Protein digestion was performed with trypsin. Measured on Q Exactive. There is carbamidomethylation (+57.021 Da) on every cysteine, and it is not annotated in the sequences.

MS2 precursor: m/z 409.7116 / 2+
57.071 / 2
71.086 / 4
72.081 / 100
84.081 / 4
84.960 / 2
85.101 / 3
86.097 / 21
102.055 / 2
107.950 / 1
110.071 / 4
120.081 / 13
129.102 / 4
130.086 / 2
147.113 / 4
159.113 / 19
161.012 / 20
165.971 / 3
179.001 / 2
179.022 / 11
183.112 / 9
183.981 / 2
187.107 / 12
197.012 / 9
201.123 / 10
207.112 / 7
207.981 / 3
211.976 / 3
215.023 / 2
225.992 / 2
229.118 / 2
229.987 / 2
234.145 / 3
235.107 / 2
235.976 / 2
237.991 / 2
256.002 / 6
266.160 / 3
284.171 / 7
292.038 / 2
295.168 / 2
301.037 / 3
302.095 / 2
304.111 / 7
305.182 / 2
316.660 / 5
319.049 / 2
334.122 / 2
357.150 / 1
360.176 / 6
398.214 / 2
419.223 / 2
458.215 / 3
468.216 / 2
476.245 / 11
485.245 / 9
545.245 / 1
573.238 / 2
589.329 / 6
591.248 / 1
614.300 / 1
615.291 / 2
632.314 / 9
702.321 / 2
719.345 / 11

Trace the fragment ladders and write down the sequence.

A precursor at m/z 409.7116 with charge 2+ means a neutral mass of 817.409 Da.

y series, C-terminal residue first, counted from water plus a proton (19.018):
y1 147.113: +128.095 = K
y2 284.171: +137.058 = H
y3 398.214: +114.043 = N
y4 485.245: +87.031 = S
y5 632.314: +147.069 = F
y6 719.345: +87.031 = S
The last y ion falls 99.07 short of MH+, which corresponds to V

Peptide: VSFSNHK | calculated mass: 817.408 Da.

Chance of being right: 99%
What each peak is:
* 72.081 = Imm-V
* 84.081 = Imm-K-NH3
* 110.071 = Imm-H
* 120.081 = Imm-F
* 129.102 = y1-H2O
* 130.086 = y1-NH3
* 147.113 = y1
* 159.113 = a2
* 187.107 = b2
* 207.112 = SF-CO internal
* 235.107 = SF internal
* 266.160 = y2-H2O
* 284.171 = y2
* 316.660 = y5 2+
* 360.176 = y6 2+
* 398.214 = y3
* 468.216 = y4-NH3
* 485.245 = y4
* 614.300 = y5-H2O
* 615.291 = y5-NH3
* 632.314 = y5
* 702.321 = y6-NH3
* 719.345 = y6